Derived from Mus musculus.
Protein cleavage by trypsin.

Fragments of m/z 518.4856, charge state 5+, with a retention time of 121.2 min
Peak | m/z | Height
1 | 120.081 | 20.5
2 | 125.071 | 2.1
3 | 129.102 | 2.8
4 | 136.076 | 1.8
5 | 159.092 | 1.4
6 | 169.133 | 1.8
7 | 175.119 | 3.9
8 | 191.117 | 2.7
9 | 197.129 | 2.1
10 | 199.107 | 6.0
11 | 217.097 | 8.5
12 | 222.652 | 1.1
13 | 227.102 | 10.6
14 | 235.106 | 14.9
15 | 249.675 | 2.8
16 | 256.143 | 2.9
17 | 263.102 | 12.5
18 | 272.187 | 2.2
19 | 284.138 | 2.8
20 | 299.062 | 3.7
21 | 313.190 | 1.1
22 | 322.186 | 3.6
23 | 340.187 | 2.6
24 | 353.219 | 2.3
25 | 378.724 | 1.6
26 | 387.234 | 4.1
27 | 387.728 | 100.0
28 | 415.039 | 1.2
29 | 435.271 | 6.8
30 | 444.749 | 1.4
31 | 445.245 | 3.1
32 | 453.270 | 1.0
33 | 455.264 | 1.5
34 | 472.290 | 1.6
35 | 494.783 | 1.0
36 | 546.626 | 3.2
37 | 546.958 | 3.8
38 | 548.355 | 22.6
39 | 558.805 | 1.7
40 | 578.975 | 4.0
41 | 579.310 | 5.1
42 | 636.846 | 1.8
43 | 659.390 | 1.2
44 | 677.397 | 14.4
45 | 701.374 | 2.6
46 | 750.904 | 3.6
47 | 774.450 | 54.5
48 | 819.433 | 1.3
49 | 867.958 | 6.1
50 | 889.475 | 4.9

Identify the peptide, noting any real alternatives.
FKPVVPWPHVEGVEVDLESIRR
Reliability: 99%
Other contenders: none

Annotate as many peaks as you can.
175.119 (y1), 222.652 (y3++), 387.234 (y6++), 444.749 (y7++), 558.805 (y9++), 636.846 (y11++), 701.374 (y12++), 750.904 (y13++), 819.433 (y14++), 546.626 (y14+++), 867.958 (y15++), 578.975 (y15+++), 472.290 (b4), 378.724 (y6-NH3++), 455.264 (b4-NH3), 120.081 (immonium F), 159.092 (immonium W), 546.958 (y14+++ 13C), 579.310 (y15+++ 13C)
Probable second peptide in the scan: FDPELLFR (2+), giving 263.102 (b2), 322.186 (y2), 435.271 (y3), 548.355 (y4), 677.397 (y5), 774.450 (y6), 889.475 (y7)